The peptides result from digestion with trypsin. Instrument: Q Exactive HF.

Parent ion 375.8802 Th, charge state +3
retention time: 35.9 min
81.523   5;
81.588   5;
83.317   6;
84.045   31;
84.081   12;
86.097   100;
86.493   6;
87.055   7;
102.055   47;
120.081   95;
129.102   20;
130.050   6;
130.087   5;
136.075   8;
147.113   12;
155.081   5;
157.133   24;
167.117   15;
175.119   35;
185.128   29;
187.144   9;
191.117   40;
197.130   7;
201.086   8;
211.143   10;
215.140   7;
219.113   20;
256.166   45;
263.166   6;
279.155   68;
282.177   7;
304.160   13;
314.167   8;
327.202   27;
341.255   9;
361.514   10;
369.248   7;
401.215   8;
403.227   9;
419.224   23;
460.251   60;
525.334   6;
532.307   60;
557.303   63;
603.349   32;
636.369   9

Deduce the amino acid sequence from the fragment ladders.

Since the precursor at m/z 375.8802 has charge 3+, its neutral mass is 1124.619 Da.

The y series is read from the C-terminus and starts from water plus a proton (19.018):
y1 175.119: +156.101 = R
y2 304.160: +129.041 = E
y3 403.227: +99.067 = V
y4 460.251: +57.024 = G
y5 557.303: +97.052 = P
The whole peptide (MH+) lies 568.32 above the last y ion, matching unidentified residues

b series, read from the N-terminus, beginning at a proton (1.007):
b2 185.128: +184.121 = a gap that fits A + L/I (order open)
b3 256.166: +71.038 = A
b4 369.248: +113.082 = L/I

Given the precursor mass, the b ion at 369.248 and the y ion at 557.303 break bonds that are 200.08 apart: a gap that fits A + E (order open)

Combined: <gap 184.121>AL<gap 200.08>PGVER. These steps give only the mass of each gap. L stands for leucine or isoleucine, which have the same mass.

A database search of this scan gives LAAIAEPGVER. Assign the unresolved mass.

184.121 Da is LA, whose residues add up to 184.121.
200.08 Da is AE, whose residues add up to 200.080.
The whole peptide comes to 1124.619 Da, against 1124.619 measured.

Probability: 99%
Peak labels:
  175.119 y(1)
  304.160 y(2)
  403.227 y(3)
  460.251 y(4)
  557.303 y(5)
  279.155 y(5)^2
  185.128 b(2)
  256.166 b(3)
  369.248 b(4)
  167.117 b(2)-H2O
  157.133 a(2)
  341.255 a(4)
  155.081 internal-PG
  201.086 internal-AE
  327.202 internal-AAIA
  84.045 imm(E-H2O)
  86.097 imm(L/I)
  102.055 imm(E)